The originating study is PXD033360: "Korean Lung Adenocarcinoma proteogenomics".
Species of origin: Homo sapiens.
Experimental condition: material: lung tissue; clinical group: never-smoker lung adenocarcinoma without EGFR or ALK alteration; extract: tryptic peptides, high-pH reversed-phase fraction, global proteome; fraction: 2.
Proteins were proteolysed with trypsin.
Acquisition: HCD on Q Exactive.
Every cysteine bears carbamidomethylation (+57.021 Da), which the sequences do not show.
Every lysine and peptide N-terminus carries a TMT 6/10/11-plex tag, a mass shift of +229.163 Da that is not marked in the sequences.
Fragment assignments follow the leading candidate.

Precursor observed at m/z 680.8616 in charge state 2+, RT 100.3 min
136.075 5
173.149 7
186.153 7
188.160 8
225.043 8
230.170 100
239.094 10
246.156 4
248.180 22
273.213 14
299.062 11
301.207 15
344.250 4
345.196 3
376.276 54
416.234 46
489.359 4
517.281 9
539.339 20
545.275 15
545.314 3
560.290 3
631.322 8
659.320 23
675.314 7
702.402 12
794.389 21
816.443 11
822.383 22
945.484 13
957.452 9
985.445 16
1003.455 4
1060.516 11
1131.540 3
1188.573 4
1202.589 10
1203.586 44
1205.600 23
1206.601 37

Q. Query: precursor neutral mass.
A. 1359.709 Da, from (m/z − 1.00728) × 2.

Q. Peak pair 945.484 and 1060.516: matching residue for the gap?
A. Observed difference: 115.032. Matching residue: aspartate (D). Residue mass: 115.027.

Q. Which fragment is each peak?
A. 376.276: y1, 539.339: y2, 702.402: y3, 816.443: y4, 945.484: y5, 1060.516: y6, 301.207: b1, 416.234: b2, 545.275: b3, 659.320: b4, 822.383: b5, 985.445: b6, 273.213: a1, 517.281: a3, 631.322: a4, 794.389: a5, 957.452: a6, 136.075: immonium Y, 230.170: tag ion

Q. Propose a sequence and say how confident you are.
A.
1. ADENYYK - 99%

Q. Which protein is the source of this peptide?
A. Tyrosine-protein kinase SYK (SYK, P43405), residues 521 to 527.

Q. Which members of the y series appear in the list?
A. y1, y2, y3, y4, y5 and y6.